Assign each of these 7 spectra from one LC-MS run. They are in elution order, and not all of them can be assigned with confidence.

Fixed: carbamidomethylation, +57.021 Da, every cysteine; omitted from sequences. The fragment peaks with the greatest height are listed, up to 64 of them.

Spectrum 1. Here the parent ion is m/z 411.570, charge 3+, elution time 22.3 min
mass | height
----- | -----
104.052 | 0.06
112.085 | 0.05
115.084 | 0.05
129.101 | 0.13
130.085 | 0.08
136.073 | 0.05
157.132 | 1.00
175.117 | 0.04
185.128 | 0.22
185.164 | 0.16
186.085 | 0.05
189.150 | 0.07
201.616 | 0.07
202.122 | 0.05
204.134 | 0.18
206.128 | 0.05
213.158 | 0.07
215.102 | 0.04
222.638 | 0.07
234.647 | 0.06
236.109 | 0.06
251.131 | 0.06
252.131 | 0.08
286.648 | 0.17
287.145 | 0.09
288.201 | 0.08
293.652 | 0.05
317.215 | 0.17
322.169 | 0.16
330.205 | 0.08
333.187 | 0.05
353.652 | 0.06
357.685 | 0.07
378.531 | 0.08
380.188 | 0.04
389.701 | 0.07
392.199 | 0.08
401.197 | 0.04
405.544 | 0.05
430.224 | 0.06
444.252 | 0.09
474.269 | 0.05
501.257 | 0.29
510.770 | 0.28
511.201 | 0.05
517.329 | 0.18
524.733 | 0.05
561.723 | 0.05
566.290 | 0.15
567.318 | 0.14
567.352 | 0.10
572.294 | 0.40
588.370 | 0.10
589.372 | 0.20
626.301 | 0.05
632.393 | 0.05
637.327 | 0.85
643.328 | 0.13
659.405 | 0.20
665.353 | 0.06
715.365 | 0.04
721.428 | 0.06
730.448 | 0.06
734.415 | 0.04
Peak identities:
- 175.117: y(1) +R
- 288.201: y(2) +L
- 202.122: y(3)²⁺ +D
- 566.290: y(4) +Y
- 665.353: y(5) +V
- 333.187: y(5)²⁺
- 567.318: y(9)²⁺
- 215.102: b(2) +VN[+0.9840]
- 112.085: imm. R-NH3
- 136.073: imm. Y
ID: VN[+0.9840]KKPVYDLR
Estimated probability: 80%
Alternatives: another sequence or form (prob. 20%)
Observed mass: 1231.688 Da

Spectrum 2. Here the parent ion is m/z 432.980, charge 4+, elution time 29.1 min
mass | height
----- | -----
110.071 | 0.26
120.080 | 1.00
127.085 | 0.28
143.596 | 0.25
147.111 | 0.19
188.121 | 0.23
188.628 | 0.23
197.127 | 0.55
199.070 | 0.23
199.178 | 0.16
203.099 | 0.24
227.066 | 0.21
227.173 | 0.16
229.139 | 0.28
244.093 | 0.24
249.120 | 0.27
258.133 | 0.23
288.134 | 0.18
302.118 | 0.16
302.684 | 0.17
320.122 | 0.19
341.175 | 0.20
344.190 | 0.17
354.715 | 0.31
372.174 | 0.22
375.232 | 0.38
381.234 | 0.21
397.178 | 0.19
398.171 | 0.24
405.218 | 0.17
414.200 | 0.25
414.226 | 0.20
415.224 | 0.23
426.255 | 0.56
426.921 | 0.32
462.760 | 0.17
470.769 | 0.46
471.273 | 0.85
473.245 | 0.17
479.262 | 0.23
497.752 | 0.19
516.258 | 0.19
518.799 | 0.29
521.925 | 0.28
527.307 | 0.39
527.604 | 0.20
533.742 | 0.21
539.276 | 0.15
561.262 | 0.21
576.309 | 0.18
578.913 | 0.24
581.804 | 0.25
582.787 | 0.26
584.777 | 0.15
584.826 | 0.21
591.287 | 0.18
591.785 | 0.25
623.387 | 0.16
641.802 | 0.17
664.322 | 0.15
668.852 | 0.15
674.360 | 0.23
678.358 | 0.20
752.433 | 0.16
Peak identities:
- 375.232: y(3) +SIR
- 188.121: y(3)²⁺
- 414.226: y(7)²⁺
- 470.769: y(8)²⁺ +L
- 527.307: y(9)²⁺ +L
- 584.826: y(10)²⁺ +D
- 539.276: y(14)³⁺
- 414.200: b(4)
- 561.262: b(5) +F
- 405.218: y(7)-H2O²⁺
- 518.799: y(9)-NH3²⁺
- 576.309: y(10)-NH3²⁺
- 678.358: y(12)-NH3²⁺
- 397.178: b(4)-NH3
- 320.122: int(GFD)
- 479.262: int(DLLH)
- 110.071: imm. H
- 120.080: imm. F
ID: INEGFDLLHSGK[+43.0058]SIR
Estimated probability: 85%
Alternatives: another sequence or form (prob. 15%)
Modifications: carbamylation on K12
Observed mass: 1727.891 Da

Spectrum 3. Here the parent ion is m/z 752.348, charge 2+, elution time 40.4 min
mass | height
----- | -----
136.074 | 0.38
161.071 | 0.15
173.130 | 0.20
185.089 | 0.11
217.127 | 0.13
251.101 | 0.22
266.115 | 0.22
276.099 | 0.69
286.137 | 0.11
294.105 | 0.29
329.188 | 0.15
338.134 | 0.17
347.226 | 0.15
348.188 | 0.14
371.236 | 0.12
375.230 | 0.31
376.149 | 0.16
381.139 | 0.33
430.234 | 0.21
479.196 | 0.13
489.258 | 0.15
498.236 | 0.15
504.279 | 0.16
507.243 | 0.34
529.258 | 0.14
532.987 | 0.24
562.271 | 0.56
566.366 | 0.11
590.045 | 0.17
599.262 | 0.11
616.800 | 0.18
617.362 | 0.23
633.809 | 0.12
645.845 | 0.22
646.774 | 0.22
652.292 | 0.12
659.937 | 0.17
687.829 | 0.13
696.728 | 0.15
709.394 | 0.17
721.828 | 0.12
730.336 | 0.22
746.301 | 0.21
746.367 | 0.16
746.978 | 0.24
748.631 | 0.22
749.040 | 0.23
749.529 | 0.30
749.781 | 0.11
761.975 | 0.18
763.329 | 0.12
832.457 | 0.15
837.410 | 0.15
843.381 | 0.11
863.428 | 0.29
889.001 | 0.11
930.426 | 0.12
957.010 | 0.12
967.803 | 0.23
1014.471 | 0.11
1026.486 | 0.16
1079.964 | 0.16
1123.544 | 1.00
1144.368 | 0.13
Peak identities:
- 375.230: y(3) +SIR
- 504.279: y(4) +E
- 617.362: y(5) +L
- 863.428: y(7) +DM
- 1026.486: y(8) +Y
- 1123.544: y(9) +P
- 562.271: y(9)²⁺
- 294.105: b(2) +[+43.0058]-SY
- 381.139: b(3) +S
- 276.099: b(2)-H2O
- 266.115: a(2)
- 376.149: int(PYD)
- 136.074: imm. Y
ID: [+43.0058]-SYSPYDMLESIR
Estimated probability: 85%
Alternatives: another sequence or form (prob. 15%)
Modifications: carbamylation on the N-terminus
Observed mass: 1502.681 Da

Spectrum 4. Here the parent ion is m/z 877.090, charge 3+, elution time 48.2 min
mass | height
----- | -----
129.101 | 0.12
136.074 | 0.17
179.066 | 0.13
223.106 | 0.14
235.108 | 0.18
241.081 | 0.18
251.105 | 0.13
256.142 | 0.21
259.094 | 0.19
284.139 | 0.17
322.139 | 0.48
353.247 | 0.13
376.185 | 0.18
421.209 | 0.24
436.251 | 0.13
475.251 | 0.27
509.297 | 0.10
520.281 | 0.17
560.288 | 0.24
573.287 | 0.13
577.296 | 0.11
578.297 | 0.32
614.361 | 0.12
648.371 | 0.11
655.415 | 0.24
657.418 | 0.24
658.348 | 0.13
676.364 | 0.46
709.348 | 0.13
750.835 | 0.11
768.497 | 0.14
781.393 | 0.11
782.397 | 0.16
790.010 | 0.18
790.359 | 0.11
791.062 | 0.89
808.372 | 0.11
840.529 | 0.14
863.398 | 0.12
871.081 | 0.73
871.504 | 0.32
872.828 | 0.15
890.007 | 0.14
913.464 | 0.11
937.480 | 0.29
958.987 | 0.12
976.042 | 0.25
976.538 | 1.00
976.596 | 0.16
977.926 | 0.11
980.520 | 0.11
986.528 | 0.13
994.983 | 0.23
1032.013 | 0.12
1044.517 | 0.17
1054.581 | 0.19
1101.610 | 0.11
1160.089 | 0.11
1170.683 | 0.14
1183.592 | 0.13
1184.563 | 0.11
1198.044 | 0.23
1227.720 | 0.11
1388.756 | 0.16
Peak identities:
- 871.504: y(8)
- 436.251: y(8)²⁺
- 986.528: y(9) +D
- 994.983: y(18)²⁺
- 1044.517: y(19)²⁺ +V
- 791.062: y(21)³⁺ +PW
- 259.094: b(2) +EE
- 129.101: y(1)-H2O
- 241.081: b(2)-H2O
- 871.081: precursor-H2O³⁺
ID: EEPWVDPNSPVLLEDPVLCALAK + a calcium ion in place of two protons (+37.947 Da) (site open)
Estimated probability: 40%
Alternatives: another sequence or form (prob. 60%)
Observed mass: 2628.248 Da

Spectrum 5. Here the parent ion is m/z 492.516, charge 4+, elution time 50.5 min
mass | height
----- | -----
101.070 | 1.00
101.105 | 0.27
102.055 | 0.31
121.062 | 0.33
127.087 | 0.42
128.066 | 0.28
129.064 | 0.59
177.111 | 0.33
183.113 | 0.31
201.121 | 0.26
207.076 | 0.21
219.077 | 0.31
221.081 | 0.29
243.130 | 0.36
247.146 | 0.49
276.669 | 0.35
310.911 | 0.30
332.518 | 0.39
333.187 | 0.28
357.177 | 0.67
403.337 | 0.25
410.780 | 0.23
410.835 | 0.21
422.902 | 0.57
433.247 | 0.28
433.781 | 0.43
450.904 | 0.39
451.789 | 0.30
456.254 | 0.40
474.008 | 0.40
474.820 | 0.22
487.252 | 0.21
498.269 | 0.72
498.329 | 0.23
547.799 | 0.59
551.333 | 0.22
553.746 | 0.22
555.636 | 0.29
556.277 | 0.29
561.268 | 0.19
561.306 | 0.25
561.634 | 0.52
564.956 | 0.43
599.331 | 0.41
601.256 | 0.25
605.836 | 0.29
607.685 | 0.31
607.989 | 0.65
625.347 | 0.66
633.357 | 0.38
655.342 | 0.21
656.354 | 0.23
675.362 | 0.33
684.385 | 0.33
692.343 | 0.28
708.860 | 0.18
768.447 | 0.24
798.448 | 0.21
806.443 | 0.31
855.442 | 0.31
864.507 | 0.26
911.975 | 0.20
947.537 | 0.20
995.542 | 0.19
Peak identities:
- 551.333: y(5)
- 864.507: y(8) +ALE
- 995.542: y(9) +M
- 498.269: y(9)²⁺
- 332.518: y(9)³⁺
- 547.799: y(10)²⁺ +V
- 633.357: y(11)²⁺ +K[+43.0058]
- 456.254: y(12)³⁺ +T
- 129.064: b(2) +GA
- 357.177: b(4) +LD
- 708.860: b(13)²⁺
- 675.362: y(12)-NH3²⁺
- 855.442: b(8)-H2O
- 101.070: a(2)
- 656.354: precursor³⁺
- 102.055: imm. E
ID: GALDMLTK[+43.0058]VMALELGPHK
Estimated probability: 40%
Alternatives: another sequence or form (prob. 60%)
Observed mass: 1966.035 Da

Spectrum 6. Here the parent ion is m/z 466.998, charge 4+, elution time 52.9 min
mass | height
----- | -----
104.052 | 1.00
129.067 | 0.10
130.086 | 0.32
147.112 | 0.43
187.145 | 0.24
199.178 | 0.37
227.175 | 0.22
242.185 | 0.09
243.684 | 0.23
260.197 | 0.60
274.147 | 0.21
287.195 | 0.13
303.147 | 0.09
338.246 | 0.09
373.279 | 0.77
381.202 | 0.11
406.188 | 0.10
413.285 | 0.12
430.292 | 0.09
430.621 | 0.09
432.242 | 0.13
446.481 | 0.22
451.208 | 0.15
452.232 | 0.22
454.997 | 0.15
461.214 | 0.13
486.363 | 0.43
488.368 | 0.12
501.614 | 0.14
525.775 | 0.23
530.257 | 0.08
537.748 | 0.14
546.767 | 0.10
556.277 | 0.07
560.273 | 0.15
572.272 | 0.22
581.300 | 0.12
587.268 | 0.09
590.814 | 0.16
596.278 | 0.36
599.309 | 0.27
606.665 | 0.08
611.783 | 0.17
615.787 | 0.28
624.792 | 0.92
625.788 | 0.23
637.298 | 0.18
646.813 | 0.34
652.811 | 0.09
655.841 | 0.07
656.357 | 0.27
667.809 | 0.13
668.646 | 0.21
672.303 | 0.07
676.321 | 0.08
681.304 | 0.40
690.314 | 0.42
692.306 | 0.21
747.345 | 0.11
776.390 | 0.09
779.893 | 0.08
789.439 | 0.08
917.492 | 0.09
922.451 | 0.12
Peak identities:
- 147.112: y(1) +K
- 260.197: y(2) +L
- 373.279: y(3) +L
- 187.145: y(3)²⁺
- 486.363: y(4) +L
- 243.684: y(4)²⁺
- 599.309: y(11)²⁺
- 130.086: y(1)-NH3
- 242.185: y(2)-H2O
- 590.814: y(11)-NH3²⁺
- 104.052: imm. M
ID: ESQPLLGTVIDGMLLLK, carrying a potassium ion in place of a proton (+37.956 Da) at an undetermined site
Estimated probability: 35%
Alternatives: another sequence or form (prob. 65%)
Observed mass: 1863.963 Da

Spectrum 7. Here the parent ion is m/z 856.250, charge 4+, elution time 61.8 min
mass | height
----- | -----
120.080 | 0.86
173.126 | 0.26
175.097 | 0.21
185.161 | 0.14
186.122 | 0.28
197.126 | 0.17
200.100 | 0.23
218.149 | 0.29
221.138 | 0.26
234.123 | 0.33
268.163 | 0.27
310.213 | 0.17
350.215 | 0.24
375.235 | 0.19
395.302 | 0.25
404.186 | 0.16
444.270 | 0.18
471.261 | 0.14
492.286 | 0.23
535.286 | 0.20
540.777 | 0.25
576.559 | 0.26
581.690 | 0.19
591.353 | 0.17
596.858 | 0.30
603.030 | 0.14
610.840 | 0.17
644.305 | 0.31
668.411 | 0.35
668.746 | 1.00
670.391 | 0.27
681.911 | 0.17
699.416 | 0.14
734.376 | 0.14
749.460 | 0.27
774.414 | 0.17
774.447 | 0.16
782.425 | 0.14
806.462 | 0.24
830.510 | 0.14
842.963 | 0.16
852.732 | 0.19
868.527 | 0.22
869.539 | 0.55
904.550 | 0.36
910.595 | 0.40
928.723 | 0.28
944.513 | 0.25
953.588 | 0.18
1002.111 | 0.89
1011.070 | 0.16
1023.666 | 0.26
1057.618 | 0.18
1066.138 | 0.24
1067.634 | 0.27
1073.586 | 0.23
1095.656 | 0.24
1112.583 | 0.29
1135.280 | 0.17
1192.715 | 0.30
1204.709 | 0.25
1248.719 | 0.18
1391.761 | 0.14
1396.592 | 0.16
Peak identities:
- 749.460: y(7)
- 375.235: y(7)²⁺
- 1095.656: y(10) +FAK
- 1192.715: y(11) +P
- 596.858: y(11)²⁺
- 681.911: y(13)²⁺ +GI
- 868.527: y(16)²⁺ +IFL
- 603.030: y(17)³⁺ +A
- 953.588: y(18)²⁺ +V
- 1002.111: y(19)²⁺ +P
- 668.411: y(19)³⁺
- 1066.138: y(20)²⁺ +Q
- 774.447: b(7)
- 444.270: b(8)²⁺ +L
- 1073.586: b(10) +EG
- 610.840: b(11)²⁺ +F
- 1057.618: y(20)-NH3²⁺
- 670.391: b(6)-NH3
- 268.163: int(PVA)
- 120.080: imm. F
ID: [+43.0058]-VLGKFVSLEGFAQPVAIFLGIPFAKPPLGPLR
Estimated probability: 25%
Alternatives: VLGK[+43.0058]FVSLEGFAQPVAIFLGIPFAKPPLGPLR (prob. 10%); another sequence or form (prob. 65%)
Observed mass: 3420.971 Da

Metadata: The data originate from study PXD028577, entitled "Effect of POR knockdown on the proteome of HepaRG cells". The sample was taken from Homo sapiens. Proteomic effects of CRISPR/Cas9-mediated POR knockdown in the human hepatic cell line HepaRG were studied. Two independent POR knockdown lines were compared with a vector control line using label-free LC-MS/MS, with three biological replicates each. Sample conditions: strain: HepaRG; material: differentiated HepaRG cells; genotype: vector control. Cleaved with trypsin. These spectra were measured on 6550 iFunnel Q-TOF LC/MS.